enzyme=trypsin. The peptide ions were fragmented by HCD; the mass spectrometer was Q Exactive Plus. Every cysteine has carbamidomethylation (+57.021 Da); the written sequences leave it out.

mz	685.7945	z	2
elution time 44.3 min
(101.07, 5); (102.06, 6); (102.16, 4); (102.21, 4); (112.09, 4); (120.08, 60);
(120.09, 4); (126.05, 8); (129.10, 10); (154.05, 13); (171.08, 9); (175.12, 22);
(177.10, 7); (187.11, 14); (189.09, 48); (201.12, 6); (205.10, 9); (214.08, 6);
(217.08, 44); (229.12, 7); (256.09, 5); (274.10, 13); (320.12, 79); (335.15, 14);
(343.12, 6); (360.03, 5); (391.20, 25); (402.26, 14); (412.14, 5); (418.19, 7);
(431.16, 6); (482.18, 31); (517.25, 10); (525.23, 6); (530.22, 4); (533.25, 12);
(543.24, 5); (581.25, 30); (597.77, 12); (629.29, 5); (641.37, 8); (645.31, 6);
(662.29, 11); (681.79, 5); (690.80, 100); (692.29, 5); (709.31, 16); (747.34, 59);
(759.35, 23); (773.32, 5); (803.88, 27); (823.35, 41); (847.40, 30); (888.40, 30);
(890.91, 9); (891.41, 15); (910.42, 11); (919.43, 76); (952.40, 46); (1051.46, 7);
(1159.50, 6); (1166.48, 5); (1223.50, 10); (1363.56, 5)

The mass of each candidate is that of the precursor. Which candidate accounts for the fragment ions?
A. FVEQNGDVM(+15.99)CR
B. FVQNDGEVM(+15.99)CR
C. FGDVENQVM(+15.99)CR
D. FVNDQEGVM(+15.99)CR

C: FGDVENQVM(+15.99)CR. The number of matched b and y ions is 5 for A, 5 for B, 13 for C and 5 for D.

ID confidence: secure, 99%
Annotation:
320.12	b3
120.08	immonium F
952.40	y7
823.35	y6
482.18	y3
888.40	y7-CH4SO
581.25	y4
759.35	y6-CH4SO
175.12	y1
709.31	y5
335.15	y2
662.29	b6
517.25	y4-CH4SO
1223.50	y10
205.10	b2
1051.46	y8
418.19	y3-CH4SO
177.10	a2
102.06	immonium E
1159.50	y10-CH4SO
645.31	y5-CH4SO
1166.48	y9
773.32	b7-NH3
692.29	y5-NH3
101.07	immonium Q
530.22	b5-H2O
112.09	immonium R-NH3